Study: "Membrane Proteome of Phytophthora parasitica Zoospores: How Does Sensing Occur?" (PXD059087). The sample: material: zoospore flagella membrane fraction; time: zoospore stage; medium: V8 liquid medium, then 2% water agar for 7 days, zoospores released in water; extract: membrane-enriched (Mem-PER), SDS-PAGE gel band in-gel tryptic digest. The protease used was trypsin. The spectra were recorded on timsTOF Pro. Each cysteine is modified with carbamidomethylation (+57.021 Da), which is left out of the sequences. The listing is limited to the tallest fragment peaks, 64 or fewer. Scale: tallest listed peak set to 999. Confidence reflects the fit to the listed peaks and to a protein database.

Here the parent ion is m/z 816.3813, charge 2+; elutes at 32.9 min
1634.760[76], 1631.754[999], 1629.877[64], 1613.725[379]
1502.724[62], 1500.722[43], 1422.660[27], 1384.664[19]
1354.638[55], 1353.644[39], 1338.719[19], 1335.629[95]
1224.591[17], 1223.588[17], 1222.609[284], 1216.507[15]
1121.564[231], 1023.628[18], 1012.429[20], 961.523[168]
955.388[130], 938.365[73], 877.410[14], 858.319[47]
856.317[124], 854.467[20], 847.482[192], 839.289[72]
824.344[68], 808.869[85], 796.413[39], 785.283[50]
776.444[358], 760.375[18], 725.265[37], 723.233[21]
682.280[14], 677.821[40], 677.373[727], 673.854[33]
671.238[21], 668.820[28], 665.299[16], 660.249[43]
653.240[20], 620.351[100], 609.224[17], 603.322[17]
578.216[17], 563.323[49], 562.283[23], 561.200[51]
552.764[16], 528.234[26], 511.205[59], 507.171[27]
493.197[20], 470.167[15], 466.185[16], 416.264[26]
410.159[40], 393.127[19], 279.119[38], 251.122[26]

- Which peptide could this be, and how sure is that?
  MFMTCNAVGGFLQR (firm)

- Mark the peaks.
  416.264 (y3) | 563.323 (y4) | 620.351 (y5) | 677.373 (y6) | 776.444 (y7) | 847.482 (y8) | 961.523 (y9) | 1121.564 (y10) | 1222.609 (y11) | 1353.644 (y12) | 1500.722 (y13) | 279.119 (b2) | 410.159 (b3) | 511.205 (b4) | 671.238 (b5) | 785.283 (b6) | 856.317 (b7) | 955.388 (b8) | 1216.507 (b11) | 603.322 (y5-NH3) | 552.764 (y10-NH3^2) | 1335.629 (y12-H2O) | 668.820 (y12-NH3^2) | 493.197 (b4-H2O) | 839.289 (b7-NH3) | 938.365 (b8-NH3) | 251.122 (a2) | 1631.754 (precursor) | 393.127 (int MTC) | 507.171 (int MTCN) | 1354.638 (y12+i)

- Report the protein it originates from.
  Elongation factor 1-gamma (L916_06090, W2JAA6), residues 308 to 321 (other genes whose proteins hold it: 7).

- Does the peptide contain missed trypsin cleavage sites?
  No, none.

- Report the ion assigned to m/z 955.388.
  The signal at m/z 955.388 corresponds to b8, namely the first 8 residues (MFMTCNAV), charge 1+.